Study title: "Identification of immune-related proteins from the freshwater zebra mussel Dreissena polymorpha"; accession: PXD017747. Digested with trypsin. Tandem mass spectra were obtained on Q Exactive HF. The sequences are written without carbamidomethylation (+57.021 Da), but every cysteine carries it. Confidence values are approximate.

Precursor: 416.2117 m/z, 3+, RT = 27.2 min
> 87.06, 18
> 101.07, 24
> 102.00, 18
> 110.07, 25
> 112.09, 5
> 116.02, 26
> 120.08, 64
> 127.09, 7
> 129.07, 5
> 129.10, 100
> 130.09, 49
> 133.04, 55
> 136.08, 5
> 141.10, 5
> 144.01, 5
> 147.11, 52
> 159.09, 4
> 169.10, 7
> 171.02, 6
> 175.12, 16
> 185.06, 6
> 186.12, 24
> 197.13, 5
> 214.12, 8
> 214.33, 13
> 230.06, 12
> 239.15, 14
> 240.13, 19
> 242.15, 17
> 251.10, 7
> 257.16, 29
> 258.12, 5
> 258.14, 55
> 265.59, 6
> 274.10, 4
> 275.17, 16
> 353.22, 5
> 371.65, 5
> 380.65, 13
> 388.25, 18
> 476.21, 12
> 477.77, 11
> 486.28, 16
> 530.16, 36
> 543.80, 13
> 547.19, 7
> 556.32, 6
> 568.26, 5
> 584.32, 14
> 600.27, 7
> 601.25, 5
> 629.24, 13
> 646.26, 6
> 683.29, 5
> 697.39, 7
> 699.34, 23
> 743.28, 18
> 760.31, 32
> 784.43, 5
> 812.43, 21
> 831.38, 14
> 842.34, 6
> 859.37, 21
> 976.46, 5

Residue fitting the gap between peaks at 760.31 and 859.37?
Peak-to-peak difference 99.06; matches valine (V), residue mass 99.07.

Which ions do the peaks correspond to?
y1 at 147.11, y2 at 275.17, y3 at 388.25, y8++ at 486.28, y9++ at 543.80, b4 at 547.19, b4++ at 274.10, b5 at 646.26, b6 at 760.31, b6++ at 380.65, b7 at 859.37, y1-H2O at 129.10, y1-NH3 at 130.09, y2-H2O at 257.16, y2-NH3 at 258.14, y8-NH3++ at 477.77, b4-NH3 at 530.16, b4-NH3++ at 265.59, b5-NH3 at 629.24, b6-NH3 at 743.28, b6-H2O++ at 371.65, b7-NH3 at 842.34, a1 at 133.04, a7 at 831.38, int VN-CO at 186.12, int VN at 214.12, int LQ at 242.15, immonium N at 87.06, immonium Q at 101.07, immonium R-NH3 at 112.09

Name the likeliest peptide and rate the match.
CDDRVNVLQK
P(correct): 0.99

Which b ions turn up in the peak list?
b4, b5, b6 and b7.